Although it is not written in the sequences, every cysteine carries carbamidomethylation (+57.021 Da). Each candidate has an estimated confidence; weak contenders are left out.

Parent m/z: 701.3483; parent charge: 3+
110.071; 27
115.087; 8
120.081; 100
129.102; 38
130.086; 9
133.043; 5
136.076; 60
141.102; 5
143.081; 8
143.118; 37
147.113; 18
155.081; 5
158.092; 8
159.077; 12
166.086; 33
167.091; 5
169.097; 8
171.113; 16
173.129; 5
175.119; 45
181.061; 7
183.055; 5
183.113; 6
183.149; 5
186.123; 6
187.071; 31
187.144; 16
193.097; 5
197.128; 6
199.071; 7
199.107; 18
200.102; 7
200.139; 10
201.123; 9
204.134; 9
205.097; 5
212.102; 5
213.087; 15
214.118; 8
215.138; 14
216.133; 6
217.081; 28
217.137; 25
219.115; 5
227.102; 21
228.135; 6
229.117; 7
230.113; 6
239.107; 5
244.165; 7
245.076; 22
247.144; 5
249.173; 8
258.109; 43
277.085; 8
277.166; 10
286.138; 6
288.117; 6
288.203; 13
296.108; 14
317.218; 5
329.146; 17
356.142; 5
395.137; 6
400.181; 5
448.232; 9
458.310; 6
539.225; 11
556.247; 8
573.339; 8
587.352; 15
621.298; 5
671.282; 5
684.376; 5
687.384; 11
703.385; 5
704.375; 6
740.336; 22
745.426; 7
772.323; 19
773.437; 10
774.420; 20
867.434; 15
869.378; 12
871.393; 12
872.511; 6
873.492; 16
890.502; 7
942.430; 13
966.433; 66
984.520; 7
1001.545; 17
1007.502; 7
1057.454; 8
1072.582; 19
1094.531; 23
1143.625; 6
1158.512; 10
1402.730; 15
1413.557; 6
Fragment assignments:
| m/z | ion |
|---|---|
| 175.119 | y1 +R |
| 448.232 | y3 +LC |
| 740.336 | y5 +YE |
| 869.378 | y6 +E |
| 966.433 | y7 +P |
| 171.113 | b2 +AV |
| 890.502 | b8 |
| 158.092 | y1-NH3 |
| 143.118 | a2 |
| 133.043 | imm(C(cam)) |
| 136.076 | imm(Y) |
Match: AVSKYLVEM(ox)VPEYELCR, 99%
Chemical formula: C93H148N22O29S2
Error: +0.3 ppm
Matched intensity: 21%
Precursor neutral mass: 2101.023 Da
Residues the ladder does not order: A1-V2, S3-E8, M9-V10, Y13-E14, L15-C16

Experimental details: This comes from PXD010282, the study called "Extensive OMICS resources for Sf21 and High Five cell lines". Species listed for the study: Spodoptera frugiperda and Trichoplusia ni. Sample conditions: strain: Sf21; material: cells; extract: tryptic peptides, high pH reversed-phase prefractionated; method: MaxQuant Andromeda peak list, HCD FTMS. The digest was prepared with trypsin. Fragment peaks have been charge-reduced to 1+ wherever their charge could be determined.